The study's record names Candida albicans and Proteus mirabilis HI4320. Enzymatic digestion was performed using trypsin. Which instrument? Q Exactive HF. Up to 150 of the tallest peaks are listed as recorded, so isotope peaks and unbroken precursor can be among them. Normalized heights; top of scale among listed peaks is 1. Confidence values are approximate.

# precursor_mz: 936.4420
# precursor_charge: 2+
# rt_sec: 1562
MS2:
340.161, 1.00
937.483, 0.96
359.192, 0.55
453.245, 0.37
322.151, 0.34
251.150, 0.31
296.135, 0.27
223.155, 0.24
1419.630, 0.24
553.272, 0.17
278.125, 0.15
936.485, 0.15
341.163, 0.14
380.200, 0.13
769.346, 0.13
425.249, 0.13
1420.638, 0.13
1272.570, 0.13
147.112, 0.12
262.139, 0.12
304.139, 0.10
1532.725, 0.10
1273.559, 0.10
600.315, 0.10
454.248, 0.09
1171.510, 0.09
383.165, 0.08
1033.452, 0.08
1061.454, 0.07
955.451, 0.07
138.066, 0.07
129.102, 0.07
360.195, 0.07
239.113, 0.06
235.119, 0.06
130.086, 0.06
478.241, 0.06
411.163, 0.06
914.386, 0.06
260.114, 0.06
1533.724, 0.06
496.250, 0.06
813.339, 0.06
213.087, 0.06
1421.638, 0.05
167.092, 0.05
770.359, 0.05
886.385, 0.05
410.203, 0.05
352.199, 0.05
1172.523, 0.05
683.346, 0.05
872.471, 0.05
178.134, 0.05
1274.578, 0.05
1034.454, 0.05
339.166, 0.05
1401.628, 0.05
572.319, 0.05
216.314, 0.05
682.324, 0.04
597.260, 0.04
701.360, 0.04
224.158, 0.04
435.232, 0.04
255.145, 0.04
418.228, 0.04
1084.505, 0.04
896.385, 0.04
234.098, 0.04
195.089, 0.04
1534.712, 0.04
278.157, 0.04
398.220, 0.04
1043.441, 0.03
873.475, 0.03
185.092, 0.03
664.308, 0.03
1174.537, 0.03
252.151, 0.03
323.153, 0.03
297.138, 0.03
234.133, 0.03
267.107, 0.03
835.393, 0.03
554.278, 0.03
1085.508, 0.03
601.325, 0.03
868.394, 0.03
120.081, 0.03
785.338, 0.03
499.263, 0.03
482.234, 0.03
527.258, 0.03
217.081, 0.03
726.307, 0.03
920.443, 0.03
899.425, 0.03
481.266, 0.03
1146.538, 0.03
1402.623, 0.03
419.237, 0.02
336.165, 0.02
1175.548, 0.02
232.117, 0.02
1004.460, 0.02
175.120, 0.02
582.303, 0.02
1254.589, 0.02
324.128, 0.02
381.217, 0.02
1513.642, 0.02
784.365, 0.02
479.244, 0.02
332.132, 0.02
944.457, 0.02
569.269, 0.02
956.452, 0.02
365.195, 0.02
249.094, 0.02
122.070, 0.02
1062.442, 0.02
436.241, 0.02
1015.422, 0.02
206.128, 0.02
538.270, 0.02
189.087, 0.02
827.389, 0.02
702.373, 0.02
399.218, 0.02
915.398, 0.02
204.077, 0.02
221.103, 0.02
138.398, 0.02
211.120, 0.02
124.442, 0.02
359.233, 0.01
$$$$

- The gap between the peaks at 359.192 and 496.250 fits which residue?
  The gap equals 137.058 and corresponds to histidine (H), which has a residue mass of 137.059.

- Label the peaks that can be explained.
  - 120.081: imm. F
- 129.102: y(1)-H2O
- 130.086: y(1)-NH3
- 147.112: y(1)
- 167.092: int. GH-CO
- 185.092: b(2)-H2O
- 189.087: int. TS
- 195.089: int. GH
- 211.120: int. TH-CO
- 213.087: int. PD
- 217.081: int. SE
- 221.103: int. TH-H2O
- 223.155: int. HL-CO
- 224.158: int. HL-CO iso1
- 235.119: int. HP
- 239.113: int. TH
- 251.150: int. HL
- 252.151: int. HL iso1
- 262.139: y(2)
- 322.151: b(3)-H2O
- 323.153: b(3)-H2O iso1
- 324.128: int. EGH
- 340.161: b(3)
- 341.163: b(3) iso1
- 352.199: int. THL
- 359.192: y(3)
- 360.195: y(3) iso1
- 398.220: int. HLF
- 411.163: int. SEGH
- 425.249: a(4)
- 435.232: b(4)-H2O
- 453.245: b(4)
- 454.248: b(4) iso1
- 478.241: y(4)-H2O
- 479.244: y(4)-H2O iso1
- 496.250: y(4)
- 499.263: int. THLF
- 553.272: y(5)
- 554.278: y(5) iso1
- 572.319: a(5)
- 582.303: b(5)-H2O
- 600.315: b(5)
- 664.308: y(6)-H2O
- 683.346: b(6)-H2O
- 701.360: b(6)
- 769.346: y(7)
- 835.393: y(15)²⁺
- 899.425: b(8)-H2O
- 955.451: y(9)
- 956.452: y(9) iso1
- 1004.460: b(9)
- 1171.510: y(11)
- 1172.523: y(11) iso1
- 1272.570: y(12)
- 1401.628: y(13)-H2O
- 1402.623: y(13)-H2O iso1
- 1419.630: y(13)
- 1420.638: y(13) iso1
- 1421.638: y(13) iso2
- 1532.725: y(14)
- 1533.724: y(14) iso1

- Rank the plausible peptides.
  TTHLFTSESVSEGHPDK (prob. 0.99)

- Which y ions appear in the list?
  y1, y2, y3, y4, y5, y7, y9, y11, y12, y13, y14 and y15.

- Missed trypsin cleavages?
  No site was missed.

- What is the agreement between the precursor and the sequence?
  Against the calculated m/z of 936.4421, the error is -0.1 ppm.

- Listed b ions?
  b3, b4, b5, b6 and b9.